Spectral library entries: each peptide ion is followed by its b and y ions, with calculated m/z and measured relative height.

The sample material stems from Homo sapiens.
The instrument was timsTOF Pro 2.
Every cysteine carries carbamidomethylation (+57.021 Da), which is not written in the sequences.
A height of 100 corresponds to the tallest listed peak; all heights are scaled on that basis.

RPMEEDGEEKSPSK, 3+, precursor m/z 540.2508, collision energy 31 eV
331.198 | 100% <y3+>
758.314 | 88% <b6+>
418.230 | 85% <y4+>
431.219 | 78% <y8++>
644.777 | 71% <b11++>
379.661 | 58% <b6++>
402.709 | 56% <y7++>
514.244 | 49% <b4+>
675.367 | 49% <y6+>
546.325 | 42% <y5+>
254.161 | 41% <b2+>
944.378 | 41% <b8+>
976.458 | 37% <y9+>
804.410 | 35% <y7+>
1288.547 | 33% <b11+>
643.287 | 33% <b5+>
1073.420 | 28% <b9+>
815.335 | 23% <b7+>
861.431 | 22% <y8+>
1365.584 | 6% <y12+>

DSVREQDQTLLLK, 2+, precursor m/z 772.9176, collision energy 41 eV
715.471 | 100% <y6+>
587.278 | 76% <b5+>
260.197 | 54% <y2+>
1285.638 | 51% <b11+>
1172.554 | 49% <b10+>
1342.769 | 46% <y11+>
830.364 | 46% <b7+>
373.281 | 44% <y3+>
1059.470 | 44% <b9+>
486.365 | 42% <y4+>
587.413 | 39% <y5+>
830.498 | 31% <y7+>
458.236 | 30% <b4+>
1398.722 | 28% <b12+>
1243.700 | 13% <y10+>

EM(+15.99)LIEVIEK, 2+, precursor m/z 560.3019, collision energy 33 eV
276.155 | 100% <y2+>
632.296 | 81% <b5+>
488.308 | 73% <y4+>
617.350 | 69% <y5+>
973.491 | 58% <b8+>
730.435 | 57% <y6+>
843.519 | 47% <y7+>

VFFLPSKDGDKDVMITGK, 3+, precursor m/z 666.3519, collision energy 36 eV
875.956 | 100% <y16++>
745.880 | 96% <y14++>
1063.545 | 56% <y10+>
247.144 | 46% <b2+>
763.402 | 44% <y7+>
589.790 | 44% <y11++>
653.837 | 39% <y12++>
394.213 | 38% <b3+>
648.375 | 37% <y6+>
305.182 | 34% <y3+>
697.353 | 32% <y13++>
1393.699 | 32% <y13+>
802.422 | 31% <y15++>
949.490 | 31% <y17++>
549.307 | 29% <y5+>
934.503 | 27% <b8+>
891.497 | 23% <y8+>
1490.752 | 18% <y14+>

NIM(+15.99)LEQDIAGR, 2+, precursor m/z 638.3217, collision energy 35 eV
659.347 | 100% <y6+>
375.170 | 87% <b3+>
416.262 | 77% <y4+>
228.134 | 76% <b2+>
303.178 | 71% <y3+>
901.474 | 66% <y8+>
488.254 | 44% <b4+>
788.390 | 36% <y7+>
617.296 | 24% <b5+>
1048.509 | 18% <y9+>

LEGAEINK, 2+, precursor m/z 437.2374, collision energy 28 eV
631.341 | 100% <y6+>
760.384 | 64% <y7+>
503.282 | 47% <y4+>
374.240 | 35% <y3+>
574.320 | 34% <y5+>
613.319 | 30% <b6+>
261.156 | 27% <y2+>
500.235 | 19% <b5+>

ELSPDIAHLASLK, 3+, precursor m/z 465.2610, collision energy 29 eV
739.446 | 100% <y7+>
576.325 | 94% <y11++>
532.809 | 93% <y10++>
426.769 | 85% <y8++>
484.282 | 80% <y9++>
531.350 | 73% <y5+>
347.229 | 68% <y3+>
852.530 | 61% <y8+>
967.557 | 52% <y9+>
418.266 | 49% <y4+>
243.134 | 39% <b2+>
668.409 | 19% <y6+>

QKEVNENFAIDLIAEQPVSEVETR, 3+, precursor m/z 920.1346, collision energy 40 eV
916.473 | 100% <y8+>
587.299 | 81% <b10++>
720.352 | 79% <y6+>
701.354 | 71% <b12++>
458.740 | 67% <y8++>
644.812 | 61% <b11++>
405.209 | 59% <y3+>
793.407 | 59% <y14++>
757.896 | 57% <b13++>
622.810 | 46% <y11++>
679.352 | 45% <y12++>
921.965 | 44% <b16++>
1044.532 | 44% <y9+>
1060.506 | 43% <b9+>
1173.575 | 41% <y10+>
633.320 | 40% <y5+>
587.291 | 38% <y10++>
885.468 | 37% <y16++>
857.936 | 32% <b15++>
599.315 | 31% <b5+>
1401.701 | 27% <b12+>
485.272 | 26% <b4+>
1514.785 | 24% <b13+>
1244.612 | 24% <y11+>
819.421 | 23% <y7+>
728.357 | 20% <b6+>
257.161 | 20% <b2+>
1173.590 | 18% <b10+>
989.469 | 17% <b8+>
504.278 | 13% <y4+>
1585.822 | 11% <b14+>
1357.696 | 10% <y12+>

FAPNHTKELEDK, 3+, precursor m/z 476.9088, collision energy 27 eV
605.807 | 100% <y10++>
641.325 | 56% <y11++>
641.807 | 53% <b11++>
500.259 | 47% <y8++>
391.182 | 41% <y3+>
262.140 | 38% <y2+>
504.266 | 36% <y4+>
557.280 | 35% <y9++>
1113.553 | 33% <y9+>
633.309 | 31% <y5+>
862.452 | 27% <y7+>
999.511 | 25% <y8+>
761.404 | 16% <y6+>

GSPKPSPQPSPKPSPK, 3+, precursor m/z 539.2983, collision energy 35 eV
687.891 | 100% <y13++>
331.198 | 81% <y3+>
531.801 | 78% <y10++>
837.483 | 72% <y8+>
623.843 | 68% <y12++>
428.250 | 61% <y4+>
653.398 | 44% <y6+>
740.430 | 41% <y7+>
965.541 | 19% <y9+>
779.405 | 18% <b8+>
554.293 | 8% <b6+>

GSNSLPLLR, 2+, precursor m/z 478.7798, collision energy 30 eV
498.340 | 100% <y4+>
611.424 | 97% <y5+>
782.441 | 70% <b8+>
812.499 | 57% <y7+>
698.456 | 49% <y6+>
401.287 | 48% <y3+>
346.136 | 45% <b4+>
459.220 | 22% <b5+>
669.357 | 14% <b7+>

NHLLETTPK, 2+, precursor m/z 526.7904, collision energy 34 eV
365.193 | 100% <b3+>
478.277 | 85% <b4+>
688.388 | 80% <y6+>
575.304 | 67% <y5+>
607.320 | 65% <b5+>
252.109 | 54% <b2+>
244.166 | 51% <y2+>
801.472 | 41% <y7+>
708.367 | 29% <b6+>